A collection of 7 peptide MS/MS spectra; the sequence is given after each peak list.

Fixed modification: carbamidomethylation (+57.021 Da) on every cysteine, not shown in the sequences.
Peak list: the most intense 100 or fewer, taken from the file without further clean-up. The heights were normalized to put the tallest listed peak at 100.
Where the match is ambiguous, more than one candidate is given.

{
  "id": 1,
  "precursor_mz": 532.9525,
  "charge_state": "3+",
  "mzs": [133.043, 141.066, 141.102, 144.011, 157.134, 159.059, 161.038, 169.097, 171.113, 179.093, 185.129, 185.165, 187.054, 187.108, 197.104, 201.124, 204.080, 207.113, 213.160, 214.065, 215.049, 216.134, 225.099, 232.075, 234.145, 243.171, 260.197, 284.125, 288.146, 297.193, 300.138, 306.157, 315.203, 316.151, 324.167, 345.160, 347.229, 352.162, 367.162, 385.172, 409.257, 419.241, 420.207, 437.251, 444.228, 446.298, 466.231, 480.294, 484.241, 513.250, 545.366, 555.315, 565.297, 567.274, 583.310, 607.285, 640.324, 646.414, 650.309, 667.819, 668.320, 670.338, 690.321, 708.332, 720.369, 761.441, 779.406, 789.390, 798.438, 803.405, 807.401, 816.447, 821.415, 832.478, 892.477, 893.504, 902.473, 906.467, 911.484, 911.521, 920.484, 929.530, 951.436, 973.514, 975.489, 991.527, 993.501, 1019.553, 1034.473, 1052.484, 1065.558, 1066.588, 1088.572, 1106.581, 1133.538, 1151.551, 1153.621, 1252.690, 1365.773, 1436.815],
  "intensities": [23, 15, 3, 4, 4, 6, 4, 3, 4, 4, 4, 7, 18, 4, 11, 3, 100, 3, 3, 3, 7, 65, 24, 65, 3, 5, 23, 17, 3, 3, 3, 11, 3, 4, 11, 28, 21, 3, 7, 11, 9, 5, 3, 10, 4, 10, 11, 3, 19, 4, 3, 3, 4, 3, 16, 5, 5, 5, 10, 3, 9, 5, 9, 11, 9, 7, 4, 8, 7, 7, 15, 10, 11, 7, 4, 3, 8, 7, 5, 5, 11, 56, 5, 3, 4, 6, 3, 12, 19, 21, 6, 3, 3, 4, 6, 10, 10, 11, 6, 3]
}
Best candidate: CAIVSHPADTVVSKL 99%
Bond coverage: 13 of 14
Fragment ions: [(260.197, "y2+"), (347.229, "y3+"), (446.298, "y4+"), (545.366, "y5+"), (646.414, "y6+"), (761.441, "y7+"), (832.478, "y8+"), (929.530, "y9+"), (1066.588, "y10+"), (1153.621, "y11+"), (1252.690, "y12+"), (1365.773, "y13+"), (1436.815, "y14+"), (232.075, "b2+"), (345.160, "b3+"), (444.228, "b4+"), (668.320, "b6+"), (951.436, "b9+"), (1052.484, "b10+"), (1151.551, "b11+"), (243.171, "y2-NH3+"), (911.521, "y9-H2O+"), (214.065, "b2-H2O+"), (513.250, "b5-H2O+"), (650.309, "b6-H2O+"), (1034.473, "b10-H2O+"), (1133.538, "b11-H2O+"), (567.274, "b11-H2O++"), (133.043, "a1+"), (204.080, "a2+"), (640.324, "a6+"), (141.102, "internal PA-CO"), (157.134, "internal AI-CO"), (169.097, "internal PA"), (185.129, "internal AI"), (185.165, "internal IV-CO"), (187.108, "internal VS"), (197.104, "internal SH-CO"), (201.124, "internal TV"), (213.160, "internal IV"), (216.134, "internal SK"), (225.099, "internal SH"), (284.125, "internal PAD"), (297.193, "internal VSK-H2O"), (306.157, "internal HPA"), (315.203, "internal VSK"), (316.151, "internal DTV"), (324.167, "internal VSH"), (385.172, "internal PADT"), (437.251, "internal IVSH"), (484.241, "internal PADTV"), (583.310, "internal PADTVV")]

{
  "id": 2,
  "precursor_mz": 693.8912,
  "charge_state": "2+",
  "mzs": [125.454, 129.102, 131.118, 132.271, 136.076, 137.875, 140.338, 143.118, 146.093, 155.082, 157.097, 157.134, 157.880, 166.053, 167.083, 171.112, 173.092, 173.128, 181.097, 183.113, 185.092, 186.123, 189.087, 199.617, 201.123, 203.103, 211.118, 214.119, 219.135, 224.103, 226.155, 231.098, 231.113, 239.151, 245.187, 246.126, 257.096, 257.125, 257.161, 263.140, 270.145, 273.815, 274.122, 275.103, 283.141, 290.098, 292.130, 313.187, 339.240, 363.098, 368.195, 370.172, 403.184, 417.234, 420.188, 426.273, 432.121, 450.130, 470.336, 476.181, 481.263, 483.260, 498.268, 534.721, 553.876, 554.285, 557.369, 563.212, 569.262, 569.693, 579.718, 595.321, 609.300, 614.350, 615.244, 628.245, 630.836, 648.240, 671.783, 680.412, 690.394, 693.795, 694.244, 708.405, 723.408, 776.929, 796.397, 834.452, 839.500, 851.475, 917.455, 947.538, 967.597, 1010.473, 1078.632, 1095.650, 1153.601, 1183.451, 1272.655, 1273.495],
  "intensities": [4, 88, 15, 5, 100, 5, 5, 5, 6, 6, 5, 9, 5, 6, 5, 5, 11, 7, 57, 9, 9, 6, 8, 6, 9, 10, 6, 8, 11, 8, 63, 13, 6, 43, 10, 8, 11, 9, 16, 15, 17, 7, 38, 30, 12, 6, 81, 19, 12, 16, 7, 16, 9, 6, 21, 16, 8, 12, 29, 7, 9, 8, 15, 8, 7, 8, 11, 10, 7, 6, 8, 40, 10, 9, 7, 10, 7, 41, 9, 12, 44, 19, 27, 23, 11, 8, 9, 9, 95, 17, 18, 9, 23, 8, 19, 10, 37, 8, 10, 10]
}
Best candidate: YQQKPGQSPKLL 99%
Bond coverage: 6 of 11
Fragment ions: [(245.187, "y2+"), (470.336, "y4+"), (557.369, "y5+"), (839.500, "y8+"), (967.597, "y9+"), (1095.650, "y10+"), (292.130, "b2+"), (420.188, "b3+"), (917.455, "b8+"), (1078.632, "y10-NH3+"), (274.122, "b2-H2O+"), (275.103, "b2-NH3+"), (283.141, "internal PGQ"), (313.187, "internal SPK"), (339.240, "internal PKL"), (370.172, "internal PGQS"), (426.273, "internal SPKL"), (595.321, "internal PGQSPK"), (136.076, "Y immonium")]

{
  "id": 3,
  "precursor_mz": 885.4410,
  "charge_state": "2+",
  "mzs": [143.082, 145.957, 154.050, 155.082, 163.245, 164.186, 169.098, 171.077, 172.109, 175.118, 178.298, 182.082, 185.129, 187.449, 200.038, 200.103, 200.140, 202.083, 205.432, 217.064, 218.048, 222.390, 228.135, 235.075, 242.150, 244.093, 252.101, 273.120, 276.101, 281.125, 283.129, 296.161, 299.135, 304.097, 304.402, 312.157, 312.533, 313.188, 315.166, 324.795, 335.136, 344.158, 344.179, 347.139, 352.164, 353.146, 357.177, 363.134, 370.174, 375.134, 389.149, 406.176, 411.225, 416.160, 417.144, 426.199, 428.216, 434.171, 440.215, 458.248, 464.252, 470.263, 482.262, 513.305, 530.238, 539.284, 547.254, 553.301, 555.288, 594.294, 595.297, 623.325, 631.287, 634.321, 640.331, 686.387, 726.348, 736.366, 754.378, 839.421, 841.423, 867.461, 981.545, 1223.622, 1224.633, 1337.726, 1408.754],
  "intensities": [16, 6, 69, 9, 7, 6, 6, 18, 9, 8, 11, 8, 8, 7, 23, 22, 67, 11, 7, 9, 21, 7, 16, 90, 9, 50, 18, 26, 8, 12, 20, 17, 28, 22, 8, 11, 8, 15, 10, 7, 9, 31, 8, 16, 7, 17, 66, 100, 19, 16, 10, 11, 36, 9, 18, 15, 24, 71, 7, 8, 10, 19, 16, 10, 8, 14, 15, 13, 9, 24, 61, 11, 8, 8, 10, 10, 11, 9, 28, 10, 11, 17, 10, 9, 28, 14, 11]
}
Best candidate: SM(ox)QAIDQIINSAAKTY 99%
Bond coverage: 12 of 15
Fragment ions: [(182.082, "y1+"), (283.129, "y2+"), (411.225, "y3+"), (482.262, "y4+"), (553.301, "y5+"), (640.331, "y6+"), (754.378, "y7+"), (867.461, "y8+"), (1223.622, "y11+"), (235.075, "b2+"), (363.134, "b3+"), (434.171, "b4+"), (547.254, "b5+"), (464.252, "y4-H2O+"), (736.366, "y7-H2O+"), (171.077, "b2-CH4SO+"), (217.064, "b2-H2O+"), (299.135, "b3-CH4SO+"), (370.174, "b4-CH4SO+"), (416.160, "b4-H2O+"), (417.144, "b4-NH3+"), (726.348, "b7-CH4SO+"), (335.136, "a3+"), (406.176, "a4+"), (273.120, "internal NSA"), (313.188, "internal QAI"), (315.166, "internal INS"), (344.158, "internal NSAA"), (347.139, "internal M(ox)QA"), (357.177, "internal IDQ"), (428.216, "internal QAID"), (470.263, "internal IDQI")]

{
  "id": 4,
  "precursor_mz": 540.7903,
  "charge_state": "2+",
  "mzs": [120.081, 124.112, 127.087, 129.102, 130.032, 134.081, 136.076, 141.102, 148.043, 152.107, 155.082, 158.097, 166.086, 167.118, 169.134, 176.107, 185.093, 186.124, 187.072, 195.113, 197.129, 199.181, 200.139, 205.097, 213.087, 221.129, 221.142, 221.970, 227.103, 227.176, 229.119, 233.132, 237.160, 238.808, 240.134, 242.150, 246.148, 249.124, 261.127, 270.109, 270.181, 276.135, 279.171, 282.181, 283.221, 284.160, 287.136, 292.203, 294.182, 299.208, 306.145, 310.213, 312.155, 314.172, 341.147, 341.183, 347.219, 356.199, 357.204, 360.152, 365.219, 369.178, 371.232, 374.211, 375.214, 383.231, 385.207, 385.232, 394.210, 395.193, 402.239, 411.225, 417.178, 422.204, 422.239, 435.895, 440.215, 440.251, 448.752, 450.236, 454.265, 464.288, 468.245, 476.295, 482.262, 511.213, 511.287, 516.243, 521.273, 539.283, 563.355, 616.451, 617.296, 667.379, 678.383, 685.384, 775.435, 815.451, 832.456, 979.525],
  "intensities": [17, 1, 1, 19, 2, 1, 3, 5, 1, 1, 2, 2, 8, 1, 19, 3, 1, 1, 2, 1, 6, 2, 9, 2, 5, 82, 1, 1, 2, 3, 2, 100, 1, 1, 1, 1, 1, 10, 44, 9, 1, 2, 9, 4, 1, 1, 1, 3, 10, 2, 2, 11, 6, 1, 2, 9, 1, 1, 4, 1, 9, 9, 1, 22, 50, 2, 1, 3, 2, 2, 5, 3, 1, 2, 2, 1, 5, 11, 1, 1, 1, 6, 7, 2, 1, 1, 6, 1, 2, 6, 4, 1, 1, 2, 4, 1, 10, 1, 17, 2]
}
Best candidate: TFGPDVVAKF 99%
Bond coverage: 9 of 9
Fragment ions: [(166.086, "y1+"), (294.182, "y2+"), (365.219, "y3+"), (464.288, "y4+"), (563.355, "y5+"), (282.181, "y5++"), (678.383, "y6+"), (775.435, "y7+"), (832.456, "y8+"), (979.525, "y9+"), (249.124, "b2+"), (306.145, "b3+"), (617.296, "b6+"), (221.129, "a2+"), (270.109, "internal GPD"), (270.181, "internal VVA"), (299.208, "internal VAK"), (312.155, "internal PDV"), (314.172, "internal DVV"), (369.178, "internal GPDV"), (385.207, "internal DVVA"), (411.225, "internal PDVV"), (417.178, "internal FGPD"), (482.262, "internal PDVVA"), (120.081, "F immonium")]

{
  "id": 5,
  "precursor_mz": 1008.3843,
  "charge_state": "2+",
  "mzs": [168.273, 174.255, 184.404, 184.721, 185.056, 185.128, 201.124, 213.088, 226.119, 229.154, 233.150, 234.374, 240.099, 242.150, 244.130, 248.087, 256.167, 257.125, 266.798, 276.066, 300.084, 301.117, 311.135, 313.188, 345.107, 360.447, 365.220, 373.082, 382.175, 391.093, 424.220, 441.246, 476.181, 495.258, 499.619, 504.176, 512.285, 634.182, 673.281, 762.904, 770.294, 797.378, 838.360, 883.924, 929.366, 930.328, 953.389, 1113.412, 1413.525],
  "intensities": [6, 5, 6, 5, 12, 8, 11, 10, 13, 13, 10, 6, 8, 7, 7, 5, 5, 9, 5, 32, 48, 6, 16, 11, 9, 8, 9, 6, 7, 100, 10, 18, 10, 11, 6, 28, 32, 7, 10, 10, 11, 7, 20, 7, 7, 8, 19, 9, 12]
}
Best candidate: DCDLVDNACDGGDEDKAF 90%
Bond coverage: 8 of 17
Fragment ions: [(365.220, "y3+"), (838.360, "y8+"), (953.389, "y9+"), (1113.412, "y10+"), (1413.525, "y13+"), (276.066, "b2+"), (391.093, "b3+"), (504.176, "b4+"), (373.082, "b3-H2O+"), (476.181, "a4+"), (301.117, "internal DNA"), (345.107, "internal DGGD")]

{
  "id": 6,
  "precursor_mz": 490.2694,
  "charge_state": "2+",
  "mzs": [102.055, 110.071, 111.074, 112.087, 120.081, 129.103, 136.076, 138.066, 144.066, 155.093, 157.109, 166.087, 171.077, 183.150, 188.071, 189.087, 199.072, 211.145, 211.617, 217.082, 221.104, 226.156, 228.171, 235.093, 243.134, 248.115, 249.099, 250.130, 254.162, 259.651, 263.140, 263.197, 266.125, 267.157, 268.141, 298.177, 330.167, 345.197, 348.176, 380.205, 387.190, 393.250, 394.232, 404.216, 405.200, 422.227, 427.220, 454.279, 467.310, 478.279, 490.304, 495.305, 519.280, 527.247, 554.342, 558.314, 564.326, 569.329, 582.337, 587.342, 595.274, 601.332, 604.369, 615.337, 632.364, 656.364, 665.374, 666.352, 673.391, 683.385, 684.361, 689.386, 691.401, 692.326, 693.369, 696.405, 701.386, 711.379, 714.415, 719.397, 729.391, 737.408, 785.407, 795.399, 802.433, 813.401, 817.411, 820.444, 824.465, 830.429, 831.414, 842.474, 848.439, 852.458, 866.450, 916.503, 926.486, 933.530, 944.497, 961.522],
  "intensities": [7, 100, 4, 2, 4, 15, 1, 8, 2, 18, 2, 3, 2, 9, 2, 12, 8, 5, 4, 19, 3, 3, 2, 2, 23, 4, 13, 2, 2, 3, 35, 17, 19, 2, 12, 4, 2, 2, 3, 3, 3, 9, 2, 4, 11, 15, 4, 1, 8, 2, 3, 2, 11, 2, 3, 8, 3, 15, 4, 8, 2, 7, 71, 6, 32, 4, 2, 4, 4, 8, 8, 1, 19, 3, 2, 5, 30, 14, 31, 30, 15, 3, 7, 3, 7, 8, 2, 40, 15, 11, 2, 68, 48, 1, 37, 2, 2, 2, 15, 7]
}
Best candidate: HQRPISEL 99%
Bond coverage: 7 of 7
Fragment ions: [(348.176, "y3+"), (558.314, "y5+"), (714.415, "y6+"), (842.474, "y7+"), (266.125, "b2+"), (422.227, "b3+"), (519.280, "b4+"), (632.364, "b5+"), (719.397, "b6+"), (848.439, "b7+"), (243.134, "y2-H2O+"), (330.167, "y3-H2O+"), (696.405, "y6-H2O+"), (824.465, "y7-H2O+"), (248.115, "b2-H2O+"), (249.099, "b2-NH3+"), (404.216, "b3-H2O+"), (405.200, "b3-NH3+"), (615.337, "b5-NH3+"), (701.386, "b6-H2O+"), (830.429, "b7-H2O+"), (831.414, "b7-NH3+"), (394.232, "a3+"), (604.369, "a5+"), (691.401, "a6+"), (820.444, "a7+"), (183.150, "internal PI-CO"), (189.087, "internal SE-CO"), (199.072, "internal SE-H2O"), (211.145, "internal PI"), (217.082, "internal SE"), (254.162, "internal RP"), (298.177, "internal PIS"), (427.220, "internal PISE"), (454.279, "internal RPIS"), (495.305, "internal QRPI"), (102.055, "E immonium"), (110.071, "H immonium"), (112.087, "R-NH3 immonium"), (111.074, "H immonium M+1")]

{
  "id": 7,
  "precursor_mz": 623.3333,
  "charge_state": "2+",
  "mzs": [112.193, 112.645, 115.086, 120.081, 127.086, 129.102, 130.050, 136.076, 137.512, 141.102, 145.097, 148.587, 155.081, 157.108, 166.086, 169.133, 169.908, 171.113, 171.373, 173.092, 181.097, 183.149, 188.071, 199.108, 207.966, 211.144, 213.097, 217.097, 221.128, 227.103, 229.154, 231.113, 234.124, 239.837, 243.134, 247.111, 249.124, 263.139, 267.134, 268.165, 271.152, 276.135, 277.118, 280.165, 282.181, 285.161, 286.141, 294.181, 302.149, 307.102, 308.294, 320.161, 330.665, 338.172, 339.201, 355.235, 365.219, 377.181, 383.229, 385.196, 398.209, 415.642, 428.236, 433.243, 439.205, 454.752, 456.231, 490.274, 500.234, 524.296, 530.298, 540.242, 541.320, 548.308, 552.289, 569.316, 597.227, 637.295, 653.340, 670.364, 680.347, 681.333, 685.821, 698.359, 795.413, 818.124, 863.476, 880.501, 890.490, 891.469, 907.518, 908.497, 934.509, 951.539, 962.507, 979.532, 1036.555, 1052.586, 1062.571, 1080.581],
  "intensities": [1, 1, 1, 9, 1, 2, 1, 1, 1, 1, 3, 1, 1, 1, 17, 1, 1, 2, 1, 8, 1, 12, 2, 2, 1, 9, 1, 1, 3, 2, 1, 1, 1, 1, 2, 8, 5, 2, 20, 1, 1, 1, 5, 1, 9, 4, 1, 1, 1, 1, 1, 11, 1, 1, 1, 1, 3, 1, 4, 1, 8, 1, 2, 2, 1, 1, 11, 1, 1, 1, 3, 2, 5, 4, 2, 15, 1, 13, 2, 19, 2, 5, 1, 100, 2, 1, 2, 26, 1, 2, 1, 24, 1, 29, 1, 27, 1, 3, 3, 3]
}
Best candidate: RNNALEPLATF 99%
Bond coverage: 9 of 10
Fragment ions: [(166.086, "y1+"), (267.134, "y2+"), (338.172, "y3+"), (548.308, "y5+"), (271.152, "b2+"), (385.196, "b3+"), (456.231, "b4+"), (569.316, "b5+"), (285.161, "b5++"), (698.359, "b6+"), (795.413, "b7+"), (398.209, "b7++"), (908.497, "b8+"), (454.752, "b8++"), (979.532, "b9+"), (490.274, "b9++"), (1080.581, "b10+"), (249.124, "y2-H2O+"), (320.161, "y3-H2O+"), (433.243, "y4-H2O+"), (530.298, "y5-H2O+"), (439.205, "b4-NH3+"), (552.289, "b5-NH3+"), (680.347, "b6-H2O+"), (681.333, "b6-NH3+"), (890.490, "b8-H2O+"), (891.469, "b8-NH3+"), (962.507, "b9-NH3+"), (1062.571, "b10-H2O+"), (428.236, "a4+"), (541.320, "a5+"), (670.364, "a6+"), (880.501, "a8+"), (951.539, "a9+"), (1052.586, "a10+"), (145.097, "internal AT-CO"), (155.081, "internal AT-H2O"), (173.092, "internal AT"), (183.149, "internal PL-CO"), (199.108, "internal EP-CO"), (211.144, "internal PL"), (227.103, "internal EP"), (243.134, "internal LE"), (282.181, "internal PLA"), (383.229, "internal PLAT"), (120.081, "F immonium")]

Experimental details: Organism: Caenorhabditis elegans. The proteins were cleaved with chymotrypsin.